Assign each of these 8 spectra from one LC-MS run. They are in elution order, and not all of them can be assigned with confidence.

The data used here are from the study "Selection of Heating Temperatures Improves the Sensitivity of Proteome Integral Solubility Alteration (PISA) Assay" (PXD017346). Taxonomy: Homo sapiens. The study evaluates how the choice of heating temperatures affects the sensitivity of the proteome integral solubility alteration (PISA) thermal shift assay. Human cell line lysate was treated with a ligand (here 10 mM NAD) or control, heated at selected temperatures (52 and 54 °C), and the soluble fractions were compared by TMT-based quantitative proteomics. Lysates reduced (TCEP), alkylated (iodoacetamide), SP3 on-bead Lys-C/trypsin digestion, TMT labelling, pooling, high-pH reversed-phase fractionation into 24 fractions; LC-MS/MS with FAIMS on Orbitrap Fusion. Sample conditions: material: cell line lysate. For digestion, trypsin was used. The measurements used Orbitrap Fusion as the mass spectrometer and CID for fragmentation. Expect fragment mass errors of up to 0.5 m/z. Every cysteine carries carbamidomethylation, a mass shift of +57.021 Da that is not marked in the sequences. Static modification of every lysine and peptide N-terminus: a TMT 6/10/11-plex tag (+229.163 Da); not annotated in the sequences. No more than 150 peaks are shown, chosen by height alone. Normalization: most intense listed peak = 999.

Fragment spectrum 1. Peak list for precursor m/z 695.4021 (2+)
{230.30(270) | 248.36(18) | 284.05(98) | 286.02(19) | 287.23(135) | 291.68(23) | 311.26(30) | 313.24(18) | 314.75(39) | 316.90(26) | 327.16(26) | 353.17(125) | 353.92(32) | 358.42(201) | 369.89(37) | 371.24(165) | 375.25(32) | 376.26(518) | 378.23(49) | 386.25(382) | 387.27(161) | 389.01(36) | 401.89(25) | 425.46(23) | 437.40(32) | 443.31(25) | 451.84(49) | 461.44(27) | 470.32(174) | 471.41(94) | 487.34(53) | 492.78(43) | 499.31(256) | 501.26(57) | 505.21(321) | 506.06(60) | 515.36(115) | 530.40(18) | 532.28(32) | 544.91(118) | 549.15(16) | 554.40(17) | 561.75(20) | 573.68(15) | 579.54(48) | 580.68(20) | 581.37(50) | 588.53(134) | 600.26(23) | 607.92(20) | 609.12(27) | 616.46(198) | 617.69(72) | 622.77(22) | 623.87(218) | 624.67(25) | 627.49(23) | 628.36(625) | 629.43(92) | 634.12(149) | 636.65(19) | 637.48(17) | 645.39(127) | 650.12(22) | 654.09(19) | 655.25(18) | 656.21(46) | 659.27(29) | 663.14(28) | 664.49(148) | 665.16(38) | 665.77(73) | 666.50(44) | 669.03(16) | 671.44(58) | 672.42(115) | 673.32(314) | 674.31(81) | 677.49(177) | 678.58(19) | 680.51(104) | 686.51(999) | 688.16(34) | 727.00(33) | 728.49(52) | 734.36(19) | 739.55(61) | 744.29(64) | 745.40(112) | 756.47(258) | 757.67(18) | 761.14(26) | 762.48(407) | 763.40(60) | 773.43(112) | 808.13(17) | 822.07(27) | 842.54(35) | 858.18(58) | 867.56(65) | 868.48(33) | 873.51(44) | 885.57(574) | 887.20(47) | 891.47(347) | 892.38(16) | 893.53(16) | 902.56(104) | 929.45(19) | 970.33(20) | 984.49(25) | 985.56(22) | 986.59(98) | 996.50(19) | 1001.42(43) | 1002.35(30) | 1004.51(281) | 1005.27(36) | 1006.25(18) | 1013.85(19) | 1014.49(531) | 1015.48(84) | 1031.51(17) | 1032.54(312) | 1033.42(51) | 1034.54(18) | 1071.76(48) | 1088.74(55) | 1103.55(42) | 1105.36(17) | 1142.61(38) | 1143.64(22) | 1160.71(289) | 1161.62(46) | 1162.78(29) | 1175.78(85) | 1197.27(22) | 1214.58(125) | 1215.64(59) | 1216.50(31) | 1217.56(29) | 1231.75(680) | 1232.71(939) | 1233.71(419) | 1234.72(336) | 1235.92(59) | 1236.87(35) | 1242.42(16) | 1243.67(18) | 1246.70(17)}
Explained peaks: 376.26: y1 +K | 505.21: y2 +E | 762.48: y4 +QE | 891.47: y5 +E | 1004.51: y6 +L | 1103.55: y7 +V | 287.23: b1 +G | 386.25: b2 +V | 499.31: b3 +L | 628.36: b4 +E | 756.47: b5 +Q | 885.57: b6 +E | 1014.49: b7 +E | 487.34: y2-H2O | 745.40: y4-NH3 | 873.51: y5-H2O | 867.56: b6-H2O | 986.59: y6-H2O or a7 | 686.51: parent-H2O 2+ | 506.06: y2 iso1 | 629.43: b4 iso1 | 763.40: y4 iso1 | 892.38: y5 iso1 | 1015.48: b7 iso1
Best candidate: GVLEQEEK (prob. 99%)
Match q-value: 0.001
From protein: Calmegin (CLGN, O14967)
Precursor neutral mass: 1388.790 Da

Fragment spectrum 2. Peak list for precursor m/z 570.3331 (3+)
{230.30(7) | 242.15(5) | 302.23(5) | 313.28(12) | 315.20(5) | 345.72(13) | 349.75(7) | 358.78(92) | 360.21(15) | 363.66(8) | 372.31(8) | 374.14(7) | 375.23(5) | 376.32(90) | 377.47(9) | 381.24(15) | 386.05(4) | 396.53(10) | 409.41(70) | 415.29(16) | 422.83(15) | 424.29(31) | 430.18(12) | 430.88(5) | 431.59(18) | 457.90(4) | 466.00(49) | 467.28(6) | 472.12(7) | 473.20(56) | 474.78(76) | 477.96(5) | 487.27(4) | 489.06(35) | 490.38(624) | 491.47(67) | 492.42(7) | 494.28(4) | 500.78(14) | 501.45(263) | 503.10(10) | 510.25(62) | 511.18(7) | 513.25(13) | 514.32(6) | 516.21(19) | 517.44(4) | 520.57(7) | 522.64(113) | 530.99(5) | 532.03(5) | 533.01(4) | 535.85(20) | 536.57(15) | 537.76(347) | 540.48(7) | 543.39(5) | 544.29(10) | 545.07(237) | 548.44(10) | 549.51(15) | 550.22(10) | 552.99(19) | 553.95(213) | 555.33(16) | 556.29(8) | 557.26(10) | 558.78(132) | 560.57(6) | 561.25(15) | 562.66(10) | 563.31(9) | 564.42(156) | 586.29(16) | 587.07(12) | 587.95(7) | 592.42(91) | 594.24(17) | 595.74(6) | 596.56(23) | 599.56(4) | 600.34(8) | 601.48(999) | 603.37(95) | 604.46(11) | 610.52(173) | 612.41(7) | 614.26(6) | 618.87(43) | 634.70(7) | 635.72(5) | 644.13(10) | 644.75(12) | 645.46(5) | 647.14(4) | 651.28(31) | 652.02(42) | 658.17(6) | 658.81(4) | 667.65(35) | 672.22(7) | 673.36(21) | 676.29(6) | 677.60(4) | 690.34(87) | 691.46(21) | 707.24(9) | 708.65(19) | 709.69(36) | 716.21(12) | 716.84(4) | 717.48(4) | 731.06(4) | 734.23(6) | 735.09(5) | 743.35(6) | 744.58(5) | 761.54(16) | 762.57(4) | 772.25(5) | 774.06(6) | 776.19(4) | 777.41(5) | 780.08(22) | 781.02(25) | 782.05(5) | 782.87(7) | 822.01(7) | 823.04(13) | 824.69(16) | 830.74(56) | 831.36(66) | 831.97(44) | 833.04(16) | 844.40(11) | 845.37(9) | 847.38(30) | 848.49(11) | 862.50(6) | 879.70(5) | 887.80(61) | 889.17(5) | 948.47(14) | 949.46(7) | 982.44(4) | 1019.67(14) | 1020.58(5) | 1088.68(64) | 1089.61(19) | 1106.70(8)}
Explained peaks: 376.32: y1 +K | 490.38: y2 +N | 603.37: y3 +I | 690.34: y4 +S | 847.38: b6 | 424.29: b6 2+ | 474.78: b7 2+ +T | 510.25: b8 2+ +A | 553.95: b9 2+ +S | 610.52: b10 2+ +I | 667.65: b11 2+ +N | 473.20: y2-NH3 | 673.36: y4-NH3 | 466.00: b7-H2O 2+ | 501.45: b8-H2O 2+ | 1088.68: b9-H2O | 545.07: b9-H2O 2+ | 601.48: b10-H2O 2+ | 564.42: parent-H2O 3+ | 377.47: y1 iso1 | 491.47: y2 iso1 | 604.46: y3 iso1 | 691.46: y4 iso1 | 848.49: b6 iso1 | 1089.61: b9-H2O iso1
Best candidate: TSQTSLTASINK (prob. 99%)
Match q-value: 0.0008
From protein: Soluble lamin-associated protein of 75 kDa (FAM169A, Q9Y6X4)
Precursor neutral mass: 1707.977 Da

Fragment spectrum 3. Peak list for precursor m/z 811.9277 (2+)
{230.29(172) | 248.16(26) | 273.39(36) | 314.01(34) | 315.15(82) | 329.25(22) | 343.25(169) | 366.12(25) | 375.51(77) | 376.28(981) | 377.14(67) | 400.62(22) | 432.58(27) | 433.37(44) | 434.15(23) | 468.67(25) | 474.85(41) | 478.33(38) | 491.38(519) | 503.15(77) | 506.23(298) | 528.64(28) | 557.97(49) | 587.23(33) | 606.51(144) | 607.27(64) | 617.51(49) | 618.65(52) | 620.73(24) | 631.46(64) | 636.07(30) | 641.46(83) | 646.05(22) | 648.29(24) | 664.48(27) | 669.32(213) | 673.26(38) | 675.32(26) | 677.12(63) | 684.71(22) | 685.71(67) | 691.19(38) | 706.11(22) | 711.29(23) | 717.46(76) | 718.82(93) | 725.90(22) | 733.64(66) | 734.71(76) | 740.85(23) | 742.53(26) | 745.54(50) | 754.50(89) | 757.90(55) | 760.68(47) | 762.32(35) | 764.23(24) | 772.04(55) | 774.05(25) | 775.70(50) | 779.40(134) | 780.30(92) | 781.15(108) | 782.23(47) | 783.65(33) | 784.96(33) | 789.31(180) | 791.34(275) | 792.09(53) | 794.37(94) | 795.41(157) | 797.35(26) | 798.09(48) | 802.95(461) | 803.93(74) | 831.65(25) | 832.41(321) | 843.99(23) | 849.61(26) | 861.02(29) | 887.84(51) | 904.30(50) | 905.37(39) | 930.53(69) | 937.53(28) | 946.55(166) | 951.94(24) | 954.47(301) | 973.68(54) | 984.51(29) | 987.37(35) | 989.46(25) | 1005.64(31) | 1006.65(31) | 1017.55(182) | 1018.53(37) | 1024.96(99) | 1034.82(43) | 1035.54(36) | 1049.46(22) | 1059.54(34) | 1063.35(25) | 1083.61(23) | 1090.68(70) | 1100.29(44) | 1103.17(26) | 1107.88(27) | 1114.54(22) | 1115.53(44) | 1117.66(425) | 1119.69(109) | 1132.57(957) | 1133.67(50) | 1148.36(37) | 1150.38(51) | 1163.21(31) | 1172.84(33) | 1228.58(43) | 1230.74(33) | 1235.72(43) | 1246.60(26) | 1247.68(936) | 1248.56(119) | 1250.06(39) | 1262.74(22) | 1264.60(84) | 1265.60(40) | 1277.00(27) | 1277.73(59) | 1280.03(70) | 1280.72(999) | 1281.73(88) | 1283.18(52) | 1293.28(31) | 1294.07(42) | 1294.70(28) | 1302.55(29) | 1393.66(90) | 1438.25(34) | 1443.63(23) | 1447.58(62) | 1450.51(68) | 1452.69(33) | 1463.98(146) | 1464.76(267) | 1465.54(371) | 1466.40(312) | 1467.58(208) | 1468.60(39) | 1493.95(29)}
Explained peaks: 376.28: y1 +K | 491.38: y2 +D | 606.51: y3 +D | 791.34: y5 +NA | 954.47: y6 +Y | 1117.66: y7 +Y | 1280.72: y8 +Y | 343.25: b1 +I | 506.23: b2 +Y | 669.32: b3 +Y | 832.41: b4 +Y | 946.55: b5 +N | 1017.55: b6 +A | 1132.57: b7 +D | 1247.68: b8 +D | 1114.54: b7-H2O | 1115.53: b7-NH3 | 315.15: a1 | 478.33: a2 | 641.46: a3 | 802.95: parent-H2O 2+ | 377.14: y1 iso1 | 1018.53: b6 iso1 | 1133.67: b7 iso1 | 1248.56: b8 iso1 | 1281.73: y8 iso1
Best candidate: IYYYNADDK (prob. 99%)
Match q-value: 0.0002
From protein: Pre-mRNA-processing factor 40 homolog B (PRPF40B, Q6NWY9)
Precursor neutral mass: 1621.841 Da

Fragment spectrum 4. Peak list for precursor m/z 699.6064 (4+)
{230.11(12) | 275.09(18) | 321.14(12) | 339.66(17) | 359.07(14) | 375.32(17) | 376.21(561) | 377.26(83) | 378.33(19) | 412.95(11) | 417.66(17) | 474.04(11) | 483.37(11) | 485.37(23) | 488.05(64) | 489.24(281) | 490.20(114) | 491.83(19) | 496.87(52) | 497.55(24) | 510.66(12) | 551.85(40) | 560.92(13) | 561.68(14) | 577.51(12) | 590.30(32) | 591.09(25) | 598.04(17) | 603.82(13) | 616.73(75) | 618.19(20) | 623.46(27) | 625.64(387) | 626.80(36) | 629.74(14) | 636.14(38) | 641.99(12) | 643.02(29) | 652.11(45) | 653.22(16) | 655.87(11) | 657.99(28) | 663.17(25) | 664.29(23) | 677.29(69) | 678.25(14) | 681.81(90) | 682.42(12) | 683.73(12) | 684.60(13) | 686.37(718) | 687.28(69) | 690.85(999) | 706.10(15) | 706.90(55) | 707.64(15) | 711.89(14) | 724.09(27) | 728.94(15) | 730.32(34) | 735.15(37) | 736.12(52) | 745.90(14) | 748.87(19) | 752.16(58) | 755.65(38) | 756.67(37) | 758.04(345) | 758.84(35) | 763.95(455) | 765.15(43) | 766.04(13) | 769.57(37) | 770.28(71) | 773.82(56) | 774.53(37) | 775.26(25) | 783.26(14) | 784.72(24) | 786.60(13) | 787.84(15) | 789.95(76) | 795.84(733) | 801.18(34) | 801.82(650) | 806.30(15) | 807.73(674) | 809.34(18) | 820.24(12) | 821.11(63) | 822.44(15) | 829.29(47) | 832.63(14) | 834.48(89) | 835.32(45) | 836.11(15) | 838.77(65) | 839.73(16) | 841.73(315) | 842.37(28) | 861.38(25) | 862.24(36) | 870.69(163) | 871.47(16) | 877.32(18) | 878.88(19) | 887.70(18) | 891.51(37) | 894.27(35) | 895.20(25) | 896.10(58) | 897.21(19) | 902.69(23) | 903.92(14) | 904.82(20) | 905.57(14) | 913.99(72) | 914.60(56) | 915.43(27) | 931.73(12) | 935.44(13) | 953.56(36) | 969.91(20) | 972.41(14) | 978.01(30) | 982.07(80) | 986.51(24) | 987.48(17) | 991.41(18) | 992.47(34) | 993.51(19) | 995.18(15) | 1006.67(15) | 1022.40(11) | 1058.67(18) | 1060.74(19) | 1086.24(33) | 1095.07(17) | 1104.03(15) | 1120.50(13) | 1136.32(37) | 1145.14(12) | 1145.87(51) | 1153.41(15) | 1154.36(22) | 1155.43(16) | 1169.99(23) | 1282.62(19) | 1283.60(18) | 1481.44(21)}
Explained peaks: 376.21: y1 +K | 489.24: y2 +L | 590.30: y3 +T | 677.29: y4 +S | 773.82: y11 2+ | 834.48: b5 | 891.51: b6 +G | 992.47: b7 +T | 870.69: b13 2+ | 913.99: b14 2+ +S | 377.26: y1 iso1 | 490.20: y2 iso1 | 678.25: y4 iso1 | 835.32: b5 iso1 | 993.51: b7 iso1
Best candidate: VYDQVGTQEFEDVSYESTLK (prob. 90%)
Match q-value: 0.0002
From protein: Thimet oligopeptidase (THOP1, P52888)
Precursor neutral mass: 2794.396 Da

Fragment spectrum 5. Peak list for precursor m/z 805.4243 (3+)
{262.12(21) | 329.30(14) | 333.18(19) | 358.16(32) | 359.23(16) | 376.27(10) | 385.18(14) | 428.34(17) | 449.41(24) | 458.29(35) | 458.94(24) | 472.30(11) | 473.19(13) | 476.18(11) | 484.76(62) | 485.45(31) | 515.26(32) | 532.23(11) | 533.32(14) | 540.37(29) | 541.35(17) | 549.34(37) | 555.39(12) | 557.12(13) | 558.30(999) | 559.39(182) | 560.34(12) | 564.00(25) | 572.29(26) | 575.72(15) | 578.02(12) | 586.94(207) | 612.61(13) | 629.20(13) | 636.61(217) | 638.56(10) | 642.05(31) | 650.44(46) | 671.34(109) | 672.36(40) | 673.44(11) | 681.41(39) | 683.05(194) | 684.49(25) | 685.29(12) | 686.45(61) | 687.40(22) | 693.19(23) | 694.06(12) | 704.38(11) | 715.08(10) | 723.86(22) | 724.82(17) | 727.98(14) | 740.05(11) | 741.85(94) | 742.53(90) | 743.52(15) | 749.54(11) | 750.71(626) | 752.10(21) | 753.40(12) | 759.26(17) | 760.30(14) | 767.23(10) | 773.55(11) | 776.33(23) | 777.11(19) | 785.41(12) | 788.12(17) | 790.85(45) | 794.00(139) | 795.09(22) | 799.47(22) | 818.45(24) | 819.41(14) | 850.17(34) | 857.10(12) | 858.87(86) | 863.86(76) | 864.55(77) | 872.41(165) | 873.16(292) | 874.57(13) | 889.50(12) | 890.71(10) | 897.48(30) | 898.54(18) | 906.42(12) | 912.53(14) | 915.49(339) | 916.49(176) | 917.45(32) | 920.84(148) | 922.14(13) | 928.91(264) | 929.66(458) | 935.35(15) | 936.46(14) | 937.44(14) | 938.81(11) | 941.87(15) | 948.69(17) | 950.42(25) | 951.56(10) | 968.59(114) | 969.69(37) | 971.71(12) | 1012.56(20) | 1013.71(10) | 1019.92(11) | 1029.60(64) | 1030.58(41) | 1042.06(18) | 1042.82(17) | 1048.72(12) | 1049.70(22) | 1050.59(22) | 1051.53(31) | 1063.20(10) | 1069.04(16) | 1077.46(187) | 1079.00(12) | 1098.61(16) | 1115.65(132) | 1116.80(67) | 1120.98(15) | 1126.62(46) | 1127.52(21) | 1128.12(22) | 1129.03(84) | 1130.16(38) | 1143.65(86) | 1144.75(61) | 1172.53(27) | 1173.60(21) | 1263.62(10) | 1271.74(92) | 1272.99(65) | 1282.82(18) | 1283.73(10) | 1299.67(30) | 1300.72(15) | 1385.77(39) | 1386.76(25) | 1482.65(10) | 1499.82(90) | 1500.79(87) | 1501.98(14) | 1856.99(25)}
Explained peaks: 262.12: y2 +SR | 558.30: y5 +PQA | 671.34: y6 +L | 818.45: y7 +F | 915.49: y8 +P | 458.29: y8 2+ | 1029.60: y9 +N | 1143.65: y10 +N | 572.29: y10 2+ | 1299.67: y12 +GV | 650.44: y12 2+ | 723.86: y13 2+ +F | 929.66: y17 2+ | 686.45: b4 | 968.59: b7 +PNA | 1115.65: b8 +F | 1172.53: b9 +G | 586.94: b9 2+ | 1271.74: b10 +V | 636.61: b10 2+ | 1385.77: b11 +N | 1499.82: b12 +N | 750.71: b12 2+ | 872.41: b14 2+ +PF | 1856.99: b15 +L | 928.91: b15 2+ | 1077.46: b18 2+ +PQA | 1012.56: y9-NH3 | 1126.62: y10-NH3 | 684.49: b11-H2O 2+ | 559.39: y5 iso1 | 672.36: y6 iso1 | 687.40: b4 iso1 | 819.41: y7 iso1 | 916.49: y8 iso1 | 969.69: b7 iso1 | 1013.71: y9-NH3 iso1 | 1030.58: y9 iso1 | 1116.80: b8 iso1 | 1127.52: y10-NH3 iso1 | 1144.75: y10 iso1 | 1173.60: b9 iso1 | 1300.72: y12 iso1 | 1386.76: b11 iso1 | 1500.79: b12 iso1
Best candidate: VVEEPNAFGVNNPFLPQASR (prob. 99%)
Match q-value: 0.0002
From protein: N-acetylglucosamine-1-phosphotransferase subunit gamma (GNPTG, Q9UJJ9)
Precursor neutral mass: 2413.251 Da

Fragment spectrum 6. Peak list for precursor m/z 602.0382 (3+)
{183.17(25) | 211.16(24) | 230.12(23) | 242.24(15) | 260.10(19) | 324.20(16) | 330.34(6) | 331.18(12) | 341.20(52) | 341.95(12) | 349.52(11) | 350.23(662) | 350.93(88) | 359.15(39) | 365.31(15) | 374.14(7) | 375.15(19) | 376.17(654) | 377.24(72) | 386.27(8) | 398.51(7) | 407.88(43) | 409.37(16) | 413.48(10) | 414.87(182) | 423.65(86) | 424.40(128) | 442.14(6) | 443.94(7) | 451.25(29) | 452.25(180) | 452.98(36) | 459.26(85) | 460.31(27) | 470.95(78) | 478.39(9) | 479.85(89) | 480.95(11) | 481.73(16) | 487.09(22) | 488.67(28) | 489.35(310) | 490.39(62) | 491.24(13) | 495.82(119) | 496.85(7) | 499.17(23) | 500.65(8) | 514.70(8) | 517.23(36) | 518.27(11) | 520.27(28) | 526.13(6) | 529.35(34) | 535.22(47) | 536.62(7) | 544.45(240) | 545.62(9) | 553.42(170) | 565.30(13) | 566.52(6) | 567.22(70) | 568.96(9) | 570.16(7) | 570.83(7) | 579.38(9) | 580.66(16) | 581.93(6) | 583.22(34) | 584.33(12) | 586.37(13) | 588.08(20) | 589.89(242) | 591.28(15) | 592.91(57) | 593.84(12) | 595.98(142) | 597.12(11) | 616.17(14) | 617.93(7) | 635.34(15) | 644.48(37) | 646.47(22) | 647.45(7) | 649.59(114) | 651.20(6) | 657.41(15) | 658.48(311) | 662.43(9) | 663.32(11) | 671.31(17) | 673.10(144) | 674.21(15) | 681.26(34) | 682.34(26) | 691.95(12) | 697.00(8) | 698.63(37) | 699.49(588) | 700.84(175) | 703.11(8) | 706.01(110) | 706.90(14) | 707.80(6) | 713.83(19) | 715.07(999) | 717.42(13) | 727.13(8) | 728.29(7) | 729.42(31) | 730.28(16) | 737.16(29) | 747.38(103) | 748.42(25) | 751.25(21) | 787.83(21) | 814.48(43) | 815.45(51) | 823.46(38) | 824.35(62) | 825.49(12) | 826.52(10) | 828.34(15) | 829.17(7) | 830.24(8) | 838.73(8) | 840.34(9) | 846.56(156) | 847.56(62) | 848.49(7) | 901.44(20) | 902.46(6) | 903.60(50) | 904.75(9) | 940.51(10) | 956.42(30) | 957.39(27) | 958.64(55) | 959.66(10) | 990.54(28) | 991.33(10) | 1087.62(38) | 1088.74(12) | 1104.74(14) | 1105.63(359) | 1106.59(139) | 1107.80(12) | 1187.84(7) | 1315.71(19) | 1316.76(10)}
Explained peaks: 376.17: y1 +K | 489.35: y2 +I | 699.49: y4 +PL | 350.23: y4 2+ | 814.48: y5 +D | 407.88: y5 2+ | 451.25: y6 2+ +S | 958.64: y7 +G | 479.85: y7 2+ | 529.35: y8 2+ +V | 646.47: b4 | 747.38: b5 +T | 846.56: b6 +V | 423.65: b6 2+ | 903.60: b7 +G | 452.25: b7 2+ | 990.54: b8 +S | 495.82: b8 2+ | 1105.63: b9 +D | 553.42: b9 2+ | 715.07: b12 2+ +PLI | 729.42: b5-H2O | 414.87: b6-H2O 2+ | 1087.62: b9-H2O | 544.45: b9-H2O 2+ | 592.91: b10-H2O 2+ | 649.59: b11-H2O 2+ or y11-NH3 2+ | 706.01: b12-H2O 2+ or y12-NH3 2+ | 595.98: parent-H2O 3+ | 647.45: b4 iso1 | 730.28: b5-H2O iso1 | 748.42: b5 iso1 | 847.56: b6 iso1 | 904.75: b7 iso1 | 959.66: y7 iso1 | 1088.74: b9-H2O iso1 | 1106.59: b9 iso1
Best candidate: FLVGTVGSDPLIK (prob. 99%)
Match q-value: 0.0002
From protein: Kelch-like protein 20 (KLHL20, Q9Y2M5)
Precursor neutral mass: 1803.093 Da

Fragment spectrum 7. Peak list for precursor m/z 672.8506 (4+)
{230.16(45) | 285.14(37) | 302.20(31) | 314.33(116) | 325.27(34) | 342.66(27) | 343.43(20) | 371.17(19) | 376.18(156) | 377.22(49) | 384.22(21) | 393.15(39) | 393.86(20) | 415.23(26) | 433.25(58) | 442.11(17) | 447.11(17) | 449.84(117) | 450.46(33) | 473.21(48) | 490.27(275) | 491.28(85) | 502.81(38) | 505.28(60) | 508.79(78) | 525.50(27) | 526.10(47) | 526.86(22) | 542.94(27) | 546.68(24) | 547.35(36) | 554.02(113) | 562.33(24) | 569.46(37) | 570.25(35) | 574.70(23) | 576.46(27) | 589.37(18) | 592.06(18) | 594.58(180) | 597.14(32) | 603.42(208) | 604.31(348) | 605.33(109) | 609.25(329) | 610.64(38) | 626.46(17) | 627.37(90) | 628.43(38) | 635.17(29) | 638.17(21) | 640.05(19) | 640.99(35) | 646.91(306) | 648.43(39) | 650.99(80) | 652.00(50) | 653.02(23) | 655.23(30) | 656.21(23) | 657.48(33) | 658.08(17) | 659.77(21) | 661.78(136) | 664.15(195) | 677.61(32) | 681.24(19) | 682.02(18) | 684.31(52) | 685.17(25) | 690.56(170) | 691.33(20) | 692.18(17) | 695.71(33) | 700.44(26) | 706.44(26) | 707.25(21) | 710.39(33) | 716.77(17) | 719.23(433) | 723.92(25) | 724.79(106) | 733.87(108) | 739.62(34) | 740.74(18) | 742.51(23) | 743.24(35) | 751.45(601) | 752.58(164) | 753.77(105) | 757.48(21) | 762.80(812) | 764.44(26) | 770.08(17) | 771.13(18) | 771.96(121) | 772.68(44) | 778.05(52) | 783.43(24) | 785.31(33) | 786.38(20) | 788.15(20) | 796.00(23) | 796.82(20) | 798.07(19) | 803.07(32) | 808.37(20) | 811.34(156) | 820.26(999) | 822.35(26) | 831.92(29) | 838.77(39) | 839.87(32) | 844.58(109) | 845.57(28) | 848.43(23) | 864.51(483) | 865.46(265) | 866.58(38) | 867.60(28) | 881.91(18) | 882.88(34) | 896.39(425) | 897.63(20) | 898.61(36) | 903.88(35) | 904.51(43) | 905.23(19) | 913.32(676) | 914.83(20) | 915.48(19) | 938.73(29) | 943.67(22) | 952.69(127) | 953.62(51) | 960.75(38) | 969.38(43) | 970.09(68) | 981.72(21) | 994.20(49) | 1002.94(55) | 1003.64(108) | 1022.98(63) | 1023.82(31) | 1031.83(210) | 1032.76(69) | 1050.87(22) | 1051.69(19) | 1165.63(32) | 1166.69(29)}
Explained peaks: 376.18: y1 +K | 690.56: y10 2+ | 393.15: b1 +Y | 490.27: y2-NH3 | 604.31: y3-H2O | 377.22: y1 iso1 | 491.28: y2-NH3 iso1 | 605.33: y3-H2O iso1
Best candidate: YSGSQMEILANQLTGLMDMK (prob. 60%); QSGTVYHNSQRESRPVQQTTR (prob. 10%); anything else (prob. 30%)
Precursor neutral mass: 2687.373 Da

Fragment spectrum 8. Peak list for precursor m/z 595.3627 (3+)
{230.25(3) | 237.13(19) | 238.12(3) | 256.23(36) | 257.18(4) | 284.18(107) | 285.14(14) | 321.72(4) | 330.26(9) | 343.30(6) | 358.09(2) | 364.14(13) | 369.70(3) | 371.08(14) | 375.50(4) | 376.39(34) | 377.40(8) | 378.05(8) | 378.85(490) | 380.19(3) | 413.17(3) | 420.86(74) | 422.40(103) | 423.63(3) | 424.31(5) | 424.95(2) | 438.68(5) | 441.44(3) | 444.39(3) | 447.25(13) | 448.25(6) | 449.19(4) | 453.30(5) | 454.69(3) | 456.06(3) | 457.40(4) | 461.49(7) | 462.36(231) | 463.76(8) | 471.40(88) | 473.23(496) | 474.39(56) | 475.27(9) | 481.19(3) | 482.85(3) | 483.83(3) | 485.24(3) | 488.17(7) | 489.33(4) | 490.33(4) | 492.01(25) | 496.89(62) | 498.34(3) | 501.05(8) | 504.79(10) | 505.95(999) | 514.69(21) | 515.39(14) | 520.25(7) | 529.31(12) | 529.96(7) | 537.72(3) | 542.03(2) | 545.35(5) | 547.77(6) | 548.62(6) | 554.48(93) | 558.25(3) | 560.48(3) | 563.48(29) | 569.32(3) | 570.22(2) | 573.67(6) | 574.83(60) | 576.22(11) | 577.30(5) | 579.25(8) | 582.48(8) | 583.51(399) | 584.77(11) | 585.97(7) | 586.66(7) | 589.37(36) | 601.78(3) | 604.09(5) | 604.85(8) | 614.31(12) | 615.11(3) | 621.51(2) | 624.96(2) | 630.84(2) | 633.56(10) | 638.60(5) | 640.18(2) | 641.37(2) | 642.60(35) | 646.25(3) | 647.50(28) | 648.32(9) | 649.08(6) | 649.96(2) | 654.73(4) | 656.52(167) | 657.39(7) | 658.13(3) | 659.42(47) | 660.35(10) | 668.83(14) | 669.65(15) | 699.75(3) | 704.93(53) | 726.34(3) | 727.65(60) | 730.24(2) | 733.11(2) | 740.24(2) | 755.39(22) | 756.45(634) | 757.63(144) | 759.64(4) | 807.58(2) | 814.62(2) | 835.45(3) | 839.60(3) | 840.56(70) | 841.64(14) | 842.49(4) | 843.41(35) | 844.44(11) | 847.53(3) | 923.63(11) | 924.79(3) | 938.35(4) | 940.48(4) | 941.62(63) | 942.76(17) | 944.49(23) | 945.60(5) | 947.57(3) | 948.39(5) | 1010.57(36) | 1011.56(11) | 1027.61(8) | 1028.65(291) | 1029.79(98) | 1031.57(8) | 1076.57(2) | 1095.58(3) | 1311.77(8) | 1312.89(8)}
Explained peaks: 376.39: y1 +K | 659.42: y3 +WP | 756.45: y4 +P | 378.85: y4 2+ | 843.41: y5 +S | 422.40: y5 2+ | 944.49: y6 +T | 642.60: y9 2+ +ILL | 727.65: b5 | 840.56: b6 +L | 420.86: b6 2+ | 941.62: b7 +T | 471.40: b7 2+ | 1028.65: b8 +S | 514.69: b8 2+ | 563.48: b9 2+ +P | 656.52: b10 2+ +W | 704.93: b11 2+ +P | 462.36: b7-H2O 2+ | 1010.57: b8-H2O | 505.95: b8-H2O 2+ | 554.48: b9-H2O 2+ | 647.50: b10-H2O 2+ | 589.37: parent-H2O 3+ | 377.40: y1 iso1 | 660.35: y3 iso1 | 757.63: y4 iso1 | 841.64: b6 iso1 | 844.44: y5 iso1 | 942.76: b7 iso1 | 945.60: y6 iso1 | 1011.56: b8-H2O iso1 | 1029.79: b8 iso1
Best candidate: GVDILLTSPWPK (prob. 99%)
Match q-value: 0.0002
From protein: CWF19-like protein 1 (CWF19L1, Q69YN2)
Precursor neutral mass: 1783.066 Da